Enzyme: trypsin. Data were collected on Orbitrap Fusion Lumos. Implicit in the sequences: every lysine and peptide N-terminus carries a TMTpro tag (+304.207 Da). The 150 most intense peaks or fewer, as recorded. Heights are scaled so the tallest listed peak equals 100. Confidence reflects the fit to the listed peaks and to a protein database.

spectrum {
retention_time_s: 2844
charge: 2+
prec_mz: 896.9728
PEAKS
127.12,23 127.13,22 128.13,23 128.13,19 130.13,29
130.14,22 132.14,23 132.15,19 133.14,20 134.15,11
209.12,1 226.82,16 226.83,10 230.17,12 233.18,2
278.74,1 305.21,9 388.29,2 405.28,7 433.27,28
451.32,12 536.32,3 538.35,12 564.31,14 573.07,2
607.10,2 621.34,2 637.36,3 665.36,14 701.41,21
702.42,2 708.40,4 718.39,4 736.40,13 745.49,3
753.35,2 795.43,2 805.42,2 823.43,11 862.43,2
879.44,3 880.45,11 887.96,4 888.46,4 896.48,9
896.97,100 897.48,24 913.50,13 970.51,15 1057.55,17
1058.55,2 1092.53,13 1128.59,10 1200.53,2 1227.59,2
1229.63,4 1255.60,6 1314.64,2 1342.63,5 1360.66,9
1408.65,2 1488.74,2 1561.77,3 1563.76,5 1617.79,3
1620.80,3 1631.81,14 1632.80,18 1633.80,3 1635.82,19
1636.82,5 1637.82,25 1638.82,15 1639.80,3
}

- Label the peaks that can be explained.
  451.32 (y1 +K), 538.35 (y2 +S), 701.41 (y3 +Y), 913.50 (y5 +PD), 970.51 (y6 +G), 1057.55 (y7 +S), 1128.59 (y8 +A), 1229.63 (y9 +T), 1360.66 (y10 +M), 433.27 (b1 +Q), 564.31 (b2 +M), 665.36 (b3 +T), 736.40 (b4 +A), 823.43 (b5 +S), 880.45 (b6 +G), 1092.53 (b8 +PD), 1255.60 (b9 +Y), 1342.63 (b10 +S), 718.39 (b4-H2O), 805.42 (b5-H2O), 862.43 (b6-H2O), 405.28 (a1), 536.32 (a2), 637.36 (a3), 795.43 (a5), 887.96 (parent-H2O++), 896.97 (parent++), 305.21 (intact tag), 127.12 (reporter), 127.13 (reporter), 128.13 (reporter), 128.13 (reporter), 130.13 (reporter), 130.14 (reporter), 132.14 (reporter), 132.15 (reporter), 133.14 (reporter), 134.15 (reporter), 702.42 (y3 iso1), 888.46 (parent-H2O++ iso1), 897.48 (parent++ iso1), 1058.55 (y7 iso1)

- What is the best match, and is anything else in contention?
  QMTASGPDYSK
Estimated probability: 99%

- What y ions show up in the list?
  y1, y2, y3, y5, y6, y7, y8, y9 and y10.

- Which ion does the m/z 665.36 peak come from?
  It is b3 at m/z 665.36: the first 3 residues (QMT), charge 1+.